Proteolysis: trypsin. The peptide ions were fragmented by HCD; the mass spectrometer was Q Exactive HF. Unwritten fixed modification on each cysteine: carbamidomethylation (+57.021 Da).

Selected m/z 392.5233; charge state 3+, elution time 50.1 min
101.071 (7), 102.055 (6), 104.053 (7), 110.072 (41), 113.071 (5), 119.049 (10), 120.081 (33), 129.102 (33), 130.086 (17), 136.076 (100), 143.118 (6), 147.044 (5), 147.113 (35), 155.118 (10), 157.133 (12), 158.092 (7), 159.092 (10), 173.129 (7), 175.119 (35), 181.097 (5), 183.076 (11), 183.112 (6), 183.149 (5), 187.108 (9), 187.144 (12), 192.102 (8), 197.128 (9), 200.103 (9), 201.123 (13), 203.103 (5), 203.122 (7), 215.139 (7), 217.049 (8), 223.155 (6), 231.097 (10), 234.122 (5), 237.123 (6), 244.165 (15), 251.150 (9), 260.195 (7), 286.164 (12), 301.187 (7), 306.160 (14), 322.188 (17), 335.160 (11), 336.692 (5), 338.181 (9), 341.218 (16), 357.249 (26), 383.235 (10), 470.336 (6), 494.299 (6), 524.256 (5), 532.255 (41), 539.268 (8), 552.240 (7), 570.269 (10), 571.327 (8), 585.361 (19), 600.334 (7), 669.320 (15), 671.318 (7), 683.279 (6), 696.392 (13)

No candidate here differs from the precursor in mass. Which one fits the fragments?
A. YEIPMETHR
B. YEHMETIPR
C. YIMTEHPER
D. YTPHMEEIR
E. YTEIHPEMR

Answer: E

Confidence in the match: 99%
Fragment assignments:
imm E 102.055
imm M 104.053
imm H 110.072
imm Y 136.076
y(1)-NH3 158.092
y(1) 175.119
a(2) 237.123
y(2) 306.160
y(5)++ 335.160
y(4) 532.255
y(5) 669.320